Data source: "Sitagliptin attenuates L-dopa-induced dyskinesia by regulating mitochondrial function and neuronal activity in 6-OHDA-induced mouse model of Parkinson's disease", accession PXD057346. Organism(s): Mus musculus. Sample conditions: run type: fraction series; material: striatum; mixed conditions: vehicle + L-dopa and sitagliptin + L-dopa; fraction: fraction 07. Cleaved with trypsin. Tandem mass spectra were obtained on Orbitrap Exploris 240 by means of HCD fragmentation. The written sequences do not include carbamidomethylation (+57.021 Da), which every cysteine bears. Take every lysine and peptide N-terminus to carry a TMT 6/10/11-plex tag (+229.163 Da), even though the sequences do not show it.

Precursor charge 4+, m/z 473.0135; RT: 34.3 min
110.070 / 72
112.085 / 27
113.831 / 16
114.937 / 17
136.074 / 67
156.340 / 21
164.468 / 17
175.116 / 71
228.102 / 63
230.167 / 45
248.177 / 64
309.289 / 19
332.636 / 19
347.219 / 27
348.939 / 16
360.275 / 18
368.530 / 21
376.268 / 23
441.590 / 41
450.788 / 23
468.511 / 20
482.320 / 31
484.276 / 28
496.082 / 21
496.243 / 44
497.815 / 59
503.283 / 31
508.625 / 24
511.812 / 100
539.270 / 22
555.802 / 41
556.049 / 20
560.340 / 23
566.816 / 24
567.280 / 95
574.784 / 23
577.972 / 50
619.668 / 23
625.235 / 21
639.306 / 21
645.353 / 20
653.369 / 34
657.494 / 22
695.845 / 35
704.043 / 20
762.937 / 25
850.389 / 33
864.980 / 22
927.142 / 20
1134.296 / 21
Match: LRLEAARPADAGTYR - 99%
PTMs: only the fixed ones; Calculated mass: 1888.0482 Da; Intensity explained: 47%; Bond coverage: 9 of 14; Protein match: Immunoglobulin superfamily member 8 (Igsf8, Q8R366)
Labelled peaks:
R-NH3 immonium	112.085
Y immonium	136.074
y1	175.116
tag ion	230.167
b7+++	347.219
b10+++	441.590
p-H2O++++	468.511
b2-NH3	482.320
b12+++	484.276
y4	496.243
b7-NH3++	511.812
y10++	539.270
b8-NH3++	560.340
y5	567.280
y11++	574.784
y12++	639.306
b10-NH3++	653.369
y13++	695.845
y8	850.389